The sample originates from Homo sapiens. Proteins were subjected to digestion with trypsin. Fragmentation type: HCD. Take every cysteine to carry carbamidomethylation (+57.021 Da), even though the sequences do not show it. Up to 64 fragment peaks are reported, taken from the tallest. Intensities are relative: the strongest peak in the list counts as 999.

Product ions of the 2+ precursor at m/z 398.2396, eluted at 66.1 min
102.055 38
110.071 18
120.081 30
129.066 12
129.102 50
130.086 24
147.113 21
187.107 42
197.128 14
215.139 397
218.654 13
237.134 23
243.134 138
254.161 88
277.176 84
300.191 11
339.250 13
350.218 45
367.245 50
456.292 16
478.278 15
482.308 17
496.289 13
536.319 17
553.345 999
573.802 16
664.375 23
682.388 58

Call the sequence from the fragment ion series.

Precursor: m/z 398.2396; charge: 2+; neutral mass: 794.465 Da.

Start at 19.018 (water plus a proton) and follow the y series from the C-terminus:
y2 187.107: +168.089 = a gap that fits A + P (order open)
y3 300.191: +113.084 = L/I
y4 456.292: +156.101 = R
y5 553.345: +97.053 = P
y6 682.388: +129.043 = E
Interval from the last y ion to the full peptide (MH+): 113.08 = L/I

Start at 1.007 (a proton) and follow the b series from the N-terminus:
b2 243.134: +242.127 = a gap that fits E + L/I, or K + N (order open)
b4 496.289: +253.155 = a gap that fits P + R (order open)
Beyond the last b ion, up to the whole peptide (MH+, less water): 281.17 = a gap, not read here

Reading, N- to C-terminus: LEPRL(168.089 Da) (unresolved stretches are given as masses). Any L could be I.

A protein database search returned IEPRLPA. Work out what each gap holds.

The gap of 168.089 is PA, calculated 168.090.
Whole peptide: calculated 794.465 Da, measured 794.465.

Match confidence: 0.99
Interpreted peaks:
102.055,immonium E
187.107,y2
215.139,a2
243.134,b2
254.161,internal PR
277.176,y5++
300.191,y3
367.245,internal PRL
456.292,y4
478.278,b4-H2O
496.289,b4
536.319,y5-NH3
553.345,y5
664.375,y6-H2O
682.388,y6